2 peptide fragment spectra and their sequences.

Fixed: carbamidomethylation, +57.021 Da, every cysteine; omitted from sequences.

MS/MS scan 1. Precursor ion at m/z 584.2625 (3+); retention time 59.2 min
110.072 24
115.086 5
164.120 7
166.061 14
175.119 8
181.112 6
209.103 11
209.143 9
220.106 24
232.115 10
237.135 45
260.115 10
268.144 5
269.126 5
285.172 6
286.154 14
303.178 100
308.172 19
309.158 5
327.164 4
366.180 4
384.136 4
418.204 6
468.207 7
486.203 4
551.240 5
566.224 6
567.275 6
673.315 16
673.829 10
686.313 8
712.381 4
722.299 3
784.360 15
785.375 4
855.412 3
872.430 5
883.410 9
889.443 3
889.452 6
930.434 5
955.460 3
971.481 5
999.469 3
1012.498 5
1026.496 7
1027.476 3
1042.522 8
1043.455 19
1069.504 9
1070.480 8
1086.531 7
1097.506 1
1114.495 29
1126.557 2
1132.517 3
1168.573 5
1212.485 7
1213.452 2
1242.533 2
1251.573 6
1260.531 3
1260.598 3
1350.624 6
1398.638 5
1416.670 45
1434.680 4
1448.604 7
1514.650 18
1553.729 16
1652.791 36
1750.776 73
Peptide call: VHACVGGT(ph)SVREDQR - 95%
Explained intensity: 59%; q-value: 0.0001; Neutral mass: 1749.766 Da; Order not shown by the fragments: S9-E12
Matched peaks:
- y1+, 175.119
- y2+, 303.178
- y3+, 418.204
- y7+, 889.452
- y8+, 1070.480
- y12++, 722.299
- y13+, 1514.650
- y14+++, 551.240
- b2+, 237.135
- b3+, 308.172
- b4+, 468.207
- b5+, 567.275
- b13+, 1448.604
- y2-NH3+, 286.154
- y5-NH3+, 686.313
- y6-NH3+, 785.375
- y7-NH3+, 872.430
- y10-H3PO4+, 1086.531
- y12-H3PO4++, 673.315
- y13-H3PO4+, 1416.670
- y14-H3PO4+, 1553.729
- b13-H3PO4+, 1350.624
- a2+, 209.143
- p+, 1750.776
- internal HA, 209.103
- immonium H, 110.072

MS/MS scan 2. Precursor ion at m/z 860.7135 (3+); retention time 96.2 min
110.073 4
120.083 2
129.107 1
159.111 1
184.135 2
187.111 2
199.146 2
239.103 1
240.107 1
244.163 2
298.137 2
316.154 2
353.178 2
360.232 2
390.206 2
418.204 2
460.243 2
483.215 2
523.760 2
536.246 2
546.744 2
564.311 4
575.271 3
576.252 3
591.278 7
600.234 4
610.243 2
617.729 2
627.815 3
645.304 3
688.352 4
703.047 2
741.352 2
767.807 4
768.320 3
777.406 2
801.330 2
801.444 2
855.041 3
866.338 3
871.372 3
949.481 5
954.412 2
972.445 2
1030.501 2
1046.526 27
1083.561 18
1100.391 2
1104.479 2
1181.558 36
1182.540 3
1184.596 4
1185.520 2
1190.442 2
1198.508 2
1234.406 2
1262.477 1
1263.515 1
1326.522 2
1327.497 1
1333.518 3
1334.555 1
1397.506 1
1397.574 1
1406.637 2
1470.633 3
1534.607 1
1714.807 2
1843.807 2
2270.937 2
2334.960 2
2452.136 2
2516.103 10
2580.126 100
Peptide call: SVEM(ox)HHESM(ox)PEAHPGDNVGFNVK - 90%
Explained intensity: 51%; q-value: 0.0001; Neutral mass: 2579.119 Da; Order not shown by the fragments: S1-V2, M4-H5, S8-E11, A12-H13, G15-V18, G19-N21, V22-K23
Matched peaks:
- y5+, 564.311
- y9+, 949.481
- y10+, 1046.526
- y10++, 523.760
- y12++, 627.815
- y16+, 1714.807
- y17+, 1843.807
- b2+, 187.111
- b3+, 316.154
- b5+, 600.234
- b7+, 866.338
- b11+, 1326.522
- b13+, 1534.607
- b13++, 767.807
- b21+, 2334.960
- b3-H2O+, 298.137
- b5-CH4SO+, 536.246
- a2+, 159.111
- p-NH3+++, 855.041
- p+, 2580.126
- immonium H, 110.073
- immonium F, 120.083

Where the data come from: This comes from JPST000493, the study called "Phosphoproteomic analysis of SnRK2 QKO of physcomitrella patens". Proteolysis was carried out with trypsin. The instrument in this experiment was TripleTOF 5600.